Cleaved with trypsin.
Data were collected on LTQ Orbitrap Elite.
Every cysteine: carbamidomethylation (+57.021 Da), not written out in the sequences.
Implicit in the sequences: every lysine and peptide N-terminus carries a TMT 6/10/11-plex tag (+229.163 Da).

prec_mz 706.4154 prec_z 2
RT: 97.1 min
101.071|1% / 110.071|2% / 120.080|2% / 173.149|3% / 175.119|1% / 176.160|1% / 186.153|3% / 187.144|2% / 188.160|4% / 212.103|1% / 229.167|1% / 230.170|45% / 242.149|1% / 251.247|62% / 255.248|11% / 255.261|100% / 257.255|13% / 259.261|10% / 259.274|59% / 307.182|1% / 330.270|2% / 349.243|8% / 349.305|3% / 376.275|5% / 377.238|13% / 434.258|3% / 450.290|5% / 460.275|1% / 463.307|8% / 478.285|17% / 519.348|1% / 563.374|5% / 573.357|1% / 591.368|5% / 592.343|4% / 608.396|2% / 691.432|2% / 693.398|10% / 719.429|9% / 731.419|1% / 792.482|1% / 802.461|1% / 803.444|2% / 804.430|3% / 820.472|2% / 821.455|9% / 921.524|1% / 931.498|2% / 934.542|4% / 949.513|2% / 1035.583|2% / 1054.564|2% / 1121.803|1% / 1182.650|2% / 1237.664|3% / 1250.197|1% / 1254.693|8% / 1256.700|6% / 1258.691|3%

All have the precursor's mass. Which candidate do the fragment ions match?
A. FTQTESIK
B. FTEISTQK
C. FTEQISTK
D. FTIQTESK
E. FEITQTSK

D fits best. b and y ion matches: 5 for A, 5 for B, 5 for C, 13 for D and 5 for E.

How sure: 99%
Ions assigned:
mz,ion
230.170,tag ion
478.285,b2+
377.238,b1+
693.398,y4+
821.455,y5+
719.429,b4+
463.307,y2+
349.243,a1+
563.374,a3+
591.368,b3+
376.275,y1+
450.290,a2+
592.343,y3+
934.542,y6+
804.430,y5-NH3+
820.472,b5+
931.498,b6-H2O+
803.444,b5-NH3+
691.432,a4+
949.513,b6+
120.080,Imm-F
1035.583,y7+
792.482,a5+
573.357,b3-H2O+
921.524,a6+
460.275,b2-H2O+
802.461,b5-H2O+
101.071,Imm-Q